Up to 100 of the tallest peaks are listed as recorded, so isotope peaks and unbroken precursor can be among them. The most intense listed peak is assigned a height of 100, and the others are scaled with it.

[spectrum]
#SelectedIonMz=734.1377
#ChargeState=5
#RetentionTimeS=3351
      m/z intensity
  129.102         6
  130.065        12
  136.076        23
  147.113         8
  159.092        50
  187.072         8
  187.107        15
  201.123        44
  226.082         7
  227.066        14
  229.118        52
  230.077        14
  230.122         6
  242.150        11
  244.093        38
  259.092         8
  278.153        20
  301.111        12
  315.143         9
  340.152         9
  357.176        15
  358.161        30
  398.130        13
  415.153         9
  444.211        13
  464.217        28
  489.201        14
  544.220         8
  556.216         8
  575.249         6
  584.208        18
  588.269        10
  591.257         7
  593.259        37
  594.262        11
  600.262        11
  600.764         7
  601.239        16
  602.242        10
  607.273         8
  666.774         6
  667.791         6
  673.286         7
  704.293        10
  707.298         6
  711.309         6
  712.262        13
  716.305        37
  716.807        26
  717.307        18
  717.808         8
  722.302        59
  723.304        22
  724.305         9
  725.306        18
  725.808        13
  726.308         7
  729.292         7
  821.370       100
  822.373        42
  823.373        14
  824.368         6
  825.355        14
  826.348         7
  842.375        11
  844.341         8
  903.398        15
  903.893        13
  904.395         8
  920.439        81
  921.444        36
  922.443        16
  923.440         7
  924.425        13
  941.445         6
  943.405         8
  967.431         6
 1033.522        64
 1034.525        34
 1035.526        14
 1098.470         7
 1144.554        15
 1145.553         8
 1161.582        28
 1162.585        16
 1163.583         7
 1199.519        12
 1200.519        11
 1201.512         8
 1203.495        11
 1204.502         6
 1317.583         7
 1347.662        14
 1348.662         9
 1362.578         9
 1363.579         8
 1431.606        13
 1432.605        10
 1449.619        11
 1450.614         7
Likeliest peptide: VEEMVQNHMTYSLQDVGGDANWQLVVEEGEMK picked at isotope +1 [very likely]
PTMs: none; Elemental formula: C156H241N41O55S3; Backbone bonds with an ion: 20 of 31; Observed mass: 3665.652 Da (M+1 peak); Stretches of unproven order: V1-E2, Q6-H8, L13-D15, V16-N21, G29-E30
Ions assigned: 821.370 y7, 920.439 y8, 1033.522 y9, 722.302 y6, 229.118 b2, 159.092 imm(W), 201.123 a2, 822.373 y7 13C, 244.093 int. QD, 593.259 y5, 716.305 b12-H2O(2+), 921.444 y8 13C, 1034.525 y9 13C, 358.161 b3, 1161.582 y10, 464.217 y4, 716.807 b12-H2O(2+) 13C, 136.076 imm(Y), 723.304 y6 13C, 278.153 y2, 725.306 b12(2+), 717.307 b12-H2O(2+) 13C2, 1162.585 y10 13C, 922.443 y8 13C2, 903.398 b15(2+), 357.176 int. LQD, 1144.554 y10-NH3, 489.201 b4, 1347.662 y11, 230.077 int. GGD, 1035.526 y9 13C2, 823.373 y7 13C2, 1431.606 b12-H2O, 444.211 int. SLQD, 903.893 b15(2+) 13C, 725.808 b12(2+) 13C, 1199.519 b10, 600.262 b10(2+), 1449.619 b12, 594.262 y5 13C, 242.150 int. LQ, 1200.519 b10 13C, 1432.605 b12-H2O 13C, 704.293 y6-H2O, 588.269 b5, 340.152 b3-H2O, 1362.578 b11, 315.143 int. WQ, 724.305 y6 13C2, 1348.662 y11 13C, 187.072 int. DA, 1201.512 b10 13C2, 259.092 int. EE, 717.808 b12-H2O(2+) 13C3, 904.395 b15(2+) 13C2, 147.113 y1, 1363.579 b11 13C, 1145.553 y10-NH3 13C, 923.440 y8 13C3, 1450.614 b12 13C, 591.257 b10-H2O(2+), 1098.470 b9, 1163.583 y10 13C2, 600.764 b10(2+) 13C, 726.308 b12(2+) 13C2, 673.286 b11-NH3(2+), 967.431 b8, 575.249 y5-H2O, 230.122 b2 13C, 129.102 y1-H2O

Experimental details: Sampled organism(s): Homo sapiens. Ions fragmented via HCD.